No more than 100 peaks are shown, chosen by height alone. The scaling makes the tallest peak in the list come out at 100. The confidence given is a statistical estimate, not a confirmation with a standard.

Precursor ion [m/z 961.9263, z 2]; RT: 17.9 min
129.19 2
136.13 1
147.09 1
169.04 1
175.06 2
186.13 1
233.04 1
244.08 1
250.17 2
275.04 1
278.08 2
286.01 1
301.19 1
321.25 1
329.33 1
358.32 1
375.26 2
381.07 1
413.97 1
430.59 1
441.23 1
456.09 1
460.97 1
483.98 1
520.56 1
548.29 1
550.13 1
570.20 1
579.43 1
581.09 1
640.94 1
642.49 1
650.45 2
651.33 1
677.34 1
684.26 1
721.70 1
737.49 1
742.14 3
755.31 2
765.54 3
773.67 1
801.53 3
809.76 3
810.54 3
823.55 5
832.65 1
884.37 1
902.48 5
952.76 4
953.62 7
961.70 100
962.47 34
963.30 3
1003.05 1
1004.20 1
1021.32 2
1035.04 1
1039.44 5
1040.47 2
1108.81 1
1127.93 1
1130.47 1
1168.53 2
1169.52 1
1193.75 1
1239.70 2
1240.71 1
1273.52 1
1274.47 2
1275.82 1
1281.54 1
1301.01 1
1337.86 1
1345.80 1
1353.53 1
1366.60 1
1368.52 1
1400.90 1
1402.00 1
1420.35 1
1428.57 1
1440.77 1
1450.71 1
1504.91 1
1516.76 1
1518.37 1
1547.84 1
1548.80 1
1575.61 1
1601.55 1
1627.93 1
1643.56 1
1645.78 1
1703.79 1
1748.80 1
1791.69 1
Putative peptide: NYYENAEHHDAGFSIR, almost certain, 99%
Molecular formula: C84H115N25O28
Backbone bonds with an ion: 12 of 15
Protein: Pleckstrin homology domain-containing family G member 3 (Plekhg3, Q4VAC9)
Position in protein: 843-858
Organism: Mus musculus
Matched peaks:
mz,ion
136.13,immonium Y
175.06,y1+
250.17,a2+
278.08,b2+
358.32,y3-NH3+
375.26,y3+
441.23,b3+
520.56,y9++
570.20,b4+
579.43,y5+
650.45,y6+
677.34,y12++
684.26,b5+
737.49,b6-H2O+
742.14,y13++
755.31,b6+
765.54,y7+
823.55,y14++
884.37,b7+
902.48,y8+
952.76,precursor-H2O++
1021.32,b8+
1039.44,y9+
1040.47,y9+ 13C
1130.47,a9+
1168.53,y10+
1169.52,y10+ 13C
1239.70,y11+
1240.71,y11+ 13C
1273.52,b10+
1353.53,y12+
1548.80,b13+
1645.78,y14+
1748.80,b15+

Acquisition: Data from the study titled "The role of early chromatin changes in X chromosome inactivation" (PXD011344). This one is from Mus musculus. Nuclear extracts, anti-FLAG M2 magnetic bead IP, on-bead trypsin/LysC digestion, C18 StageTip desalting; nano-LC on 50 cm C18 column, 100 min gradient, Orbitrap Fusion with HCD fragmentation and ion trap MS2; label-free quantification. Proteins were subjected to digestion with trypsin. Acquisition details: instrument Orbitrap Fusion, fragmentation HCD. Fragment tolerance: 0.5 m/z.